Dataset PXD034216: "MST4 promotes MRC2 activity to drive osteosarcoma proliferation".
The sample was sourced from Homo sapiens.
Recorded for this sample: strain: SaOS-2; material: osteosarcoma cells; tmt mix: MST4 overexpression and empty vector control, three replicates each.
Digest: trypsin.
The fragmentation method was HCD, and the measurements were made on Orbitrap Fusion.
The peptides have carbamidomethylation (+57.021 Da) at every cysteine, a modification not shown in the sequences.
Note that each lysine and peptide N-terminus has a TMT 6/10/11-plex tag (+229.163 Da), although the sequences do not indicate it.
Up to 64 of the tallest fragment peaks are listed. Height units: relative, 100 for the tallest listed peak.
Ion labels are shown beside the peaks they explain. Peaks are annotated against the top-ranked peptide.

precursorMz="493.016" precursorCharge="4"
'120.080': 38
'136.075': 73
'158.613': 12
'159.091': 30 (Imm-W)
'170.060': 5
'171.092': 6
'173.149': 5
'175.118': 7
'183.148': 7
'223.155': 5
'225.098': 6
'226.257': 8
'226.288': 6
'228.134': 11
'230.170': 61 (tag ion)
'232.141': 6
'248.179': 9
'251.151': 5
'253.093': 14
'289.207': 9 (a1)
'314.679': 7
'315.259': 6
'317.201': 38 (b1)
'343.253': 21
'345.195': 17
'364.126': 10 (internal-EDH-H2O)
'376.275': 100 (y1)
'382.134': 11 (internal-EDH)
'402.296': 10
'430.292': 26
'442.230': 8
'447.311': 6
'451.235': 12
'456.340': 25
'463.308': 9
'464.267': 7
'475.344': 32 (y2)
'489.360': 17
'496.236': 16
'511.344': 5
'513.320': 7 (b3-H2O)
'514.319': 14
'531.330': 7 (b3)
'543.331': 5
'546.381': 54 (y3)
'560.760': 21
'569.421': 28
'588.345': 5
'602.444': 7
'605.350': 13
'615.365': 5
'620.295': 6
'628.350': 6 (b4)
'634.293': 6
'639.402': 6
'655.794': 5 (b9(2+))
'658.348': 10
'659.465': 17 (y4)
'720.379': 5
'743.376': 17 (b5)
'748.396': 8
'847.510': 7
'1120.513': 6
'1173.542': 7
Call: SLTN(-17.03)DWEDHLAVK
Conf.: favoured